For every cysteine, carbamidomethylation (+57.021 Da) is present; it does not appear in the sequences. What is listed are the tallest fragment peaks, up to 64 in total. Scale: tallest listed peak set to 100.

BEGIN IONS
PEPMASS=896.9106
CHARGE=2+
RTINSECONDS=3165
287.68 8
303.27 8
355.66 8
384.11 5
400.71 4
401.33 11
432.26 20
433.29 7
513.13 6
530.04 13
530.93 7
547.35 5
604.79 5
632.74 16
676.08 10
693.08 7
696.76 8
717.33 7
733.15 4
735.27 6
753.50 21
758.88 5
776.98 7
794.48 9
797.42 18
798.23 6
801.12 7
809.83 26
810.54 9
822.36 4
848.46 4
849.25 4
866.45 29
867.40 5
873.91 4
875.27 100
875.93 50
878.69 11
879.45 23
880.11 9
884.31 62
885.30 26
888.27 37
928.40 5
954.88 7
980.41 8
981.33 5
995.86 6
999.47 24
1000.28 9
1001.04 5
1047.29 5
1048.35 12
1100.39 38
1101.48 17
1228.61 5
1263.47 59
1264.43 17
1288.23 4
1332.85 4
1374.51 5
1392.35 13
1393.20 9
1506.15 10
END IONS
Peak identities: y7 884.31, y10 1263.47, y9 1100.39, precursor-H2O++ 888.27, y7-H2O 866.45, y13++ or b13++ 809.83, y7 isotope 885.30, y8 999.47, y12++ 753.50, y3 432.26, y6 797.42, y10 isotope 1264.43, y9 isotope 1101.48, y10++ 632.74, y11 1392.35, b4 530.04, b3 401.33, y11 isotope 1393.20, b6 794.48, y8 isotope 1000.28, y2 303.27, y11++ 696.76, y3 isotope 433.29, y6 isotope 798.23, b10-H2O 1228.61, y11-H2O 1374.51, y4 547.35
Best match: (carb)-MLLEYTDSSYDEKR 0.85; other 0.15
Monoisotopic mass: 1791.7985 Da
Precursor error: +4.5 ppm
Share of listed intensity explained: 57%
Bond coverage: 10 of 13
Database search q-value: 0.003
Protein match: Glutathione S-transferase Mu 1 (Gstm1, P10649)
Location: 19-32
Taxon: Mus musculus
Observed mass: 1791.807 Da

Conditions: The material is from Mus musculus. Part of a tissue atlas of mouse protein expression and phosphorylation across nine tissues. These runs hold brain protein expression profiled by GeLC-MS, with 12 gel slices, and testis phosphoproteome profiled by SCX fractionation and IMAC enrichment, with 12 fractions each injected twice. Conditions of this sample: run type: fraction series; material: testis; extract: phosphopeptides, SCX-IMAC enrichment; fraction: 7. Digestion protease: trypsin. These are CID spectra acquired on LTQ Orbitrap. Low-resolution MS/MS; allow 0.5 m/z on fragment masses.